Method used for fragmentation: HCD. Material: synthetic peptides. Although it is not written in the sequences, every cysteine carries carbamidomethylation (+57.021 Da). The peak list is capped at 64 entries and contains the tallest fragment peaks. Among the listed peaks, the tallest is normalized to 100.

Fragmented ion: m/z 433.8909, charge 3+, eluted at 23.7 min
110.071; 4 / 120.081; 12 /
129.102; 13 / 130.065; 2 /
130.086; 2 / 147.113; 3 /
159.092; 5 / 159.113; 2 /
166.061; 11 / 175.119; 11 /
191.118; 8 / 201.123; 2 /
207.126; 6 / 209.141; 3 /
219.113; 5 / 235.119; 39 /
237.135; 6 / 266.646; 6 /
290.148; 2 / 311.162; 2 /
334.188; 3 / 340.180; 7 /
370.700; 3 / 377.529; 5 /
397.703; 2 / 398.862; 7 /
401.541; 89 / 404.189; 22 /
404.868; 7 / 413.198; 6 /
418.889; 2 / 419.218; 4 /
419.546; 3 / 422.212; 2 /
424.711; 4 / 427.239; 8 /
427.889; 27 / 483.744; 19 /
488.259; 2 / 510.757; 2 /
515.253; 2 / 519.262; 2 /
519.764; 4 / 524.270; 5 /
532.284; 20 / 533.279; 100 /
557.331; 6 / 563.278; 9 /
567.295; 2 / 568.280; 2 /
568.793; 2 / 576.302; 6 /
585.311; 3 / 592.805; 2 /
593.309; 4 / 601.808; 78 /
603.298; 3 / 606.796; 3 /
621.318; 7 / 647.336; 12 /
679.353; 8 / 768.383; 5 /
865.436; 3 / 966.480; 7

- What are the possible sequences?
  PHVTWFKNDR
Match confidence: 99%

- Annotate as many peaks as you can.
  110.071 imm(H), 120.081 imm(F), 159.092 imm(W), 175.119 y1, 201.123 int(VT), 207.126 a2, 209.141 int(HV-CO), 235.119 b2, 237.135 int(HV), 266.646 y4²⁺, 290.148 y2, 311.162 b5²⁺, 334.188 b3, 340.180 y5²⁺, 401.541 y9³⁺, 404.189 y3, 424.711 y6-NH3²⁺, 427.889 prec-H2O³⁺, 483.744 y7²⁺, 515.253 y4-NH3, 524.270 y8-H2O²⁺, 532.284 y4, 533.279 y8²⁺, 563.278 b9²⁺, 592.805 y9-H2O²⁺, 593.309 y9-H2O²⁺ 13C, 601.808 y9²⁺, 621.318 b5, 679.353 y5, 768.383 b6, 865.436 y6, 966.480 y7